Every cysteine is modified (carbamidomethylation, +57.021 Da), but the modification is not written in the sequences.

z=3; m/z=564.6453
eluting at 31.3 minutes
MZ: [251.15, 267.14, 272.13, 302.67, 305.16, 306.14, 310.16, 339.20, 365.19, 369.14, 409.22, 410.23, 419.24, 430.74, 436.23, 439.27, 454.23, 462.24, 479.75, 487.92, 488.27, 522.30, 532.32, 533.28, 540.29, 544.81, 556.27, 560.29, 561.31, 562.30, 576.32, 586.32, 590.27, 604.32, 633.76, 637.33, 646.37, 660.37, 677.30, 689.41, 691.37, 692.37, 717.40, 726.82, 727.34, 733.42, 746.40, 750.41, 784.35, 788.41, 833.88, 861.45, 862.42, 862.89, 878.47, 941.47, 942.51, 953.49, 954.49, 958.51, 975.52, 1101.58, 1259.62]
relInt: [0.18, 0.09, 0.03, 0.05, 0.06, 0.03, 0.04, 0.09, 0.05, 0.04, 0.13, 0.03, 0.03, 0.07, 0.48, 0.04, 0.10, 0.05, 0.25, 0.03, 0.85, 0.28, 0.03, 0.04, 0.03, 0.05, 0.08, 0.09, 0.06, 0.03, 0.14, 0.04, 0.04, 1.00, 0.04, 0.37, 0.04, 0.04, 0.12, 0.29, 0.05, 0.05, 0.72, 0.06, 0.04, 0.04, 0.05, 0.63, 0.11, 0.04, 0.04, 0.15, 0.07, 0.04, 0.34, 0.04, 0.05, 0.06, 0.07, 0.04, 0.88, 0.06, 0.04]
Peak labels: y3 +SFR = 409.22 | y4 +L = 522.30 | y5 +D = 637.33 | y6 +L = 750.41 | y7 +Q = 878.47 | y8 +P = 975.52 | y8++ = 488.27 | y9++ +L = 544.81 | b2 +HL = 251.15 | b5 +GGA = 436.23 | b6++ +P = 267.14 | b7 +A = 604.32 | b7++ = 302.67 | b8 +L = 717.40 | b10 +PQ = 942.51 | y2-NH3 = 305.16 | y7-NH3 = 861.45 | y7-H2O++ = 430.74 | y8-NH3++ = 479.75 | a7 = 576.32 | a8 = 689.41 | LPQ internal = 339.20 | PQLD internal = 454.23
Possible peptides:
1) HLGGAPALPQLDLSFR (confidence 0.99)
PTMs: none
Calculated monoisotopic mass: 1690.9155 Da
Matched intensity: 79%
Bonds covered: 10 of 15
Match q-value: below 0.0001
Residues whose order the peaks leave open: H1-L2, G3-A5, S14-R16

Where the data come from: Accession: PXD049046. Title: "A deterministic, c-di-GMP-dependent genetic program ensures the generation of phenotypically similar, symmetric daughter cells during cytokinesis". The sample was sourced from Myxococcus xanthus. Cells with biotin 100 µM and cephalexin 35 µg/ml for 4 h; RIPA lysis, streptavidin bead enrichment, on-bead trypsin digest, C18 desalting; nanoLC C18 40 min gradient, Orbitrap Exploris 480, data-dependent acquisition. The sample: material: cells; treatment: biotin 100 µM and cephalexin 35 µg/ml; time: 4 h; medium: 1% CTT liquid medium; extract: streptavidin enrichment of biotinylated proteins, on-bead tryptic digest. Enzyme used for proteolysis: trypsin. Acquisition details: instrument Orbitrap Exploris 480, fragmentation HCD.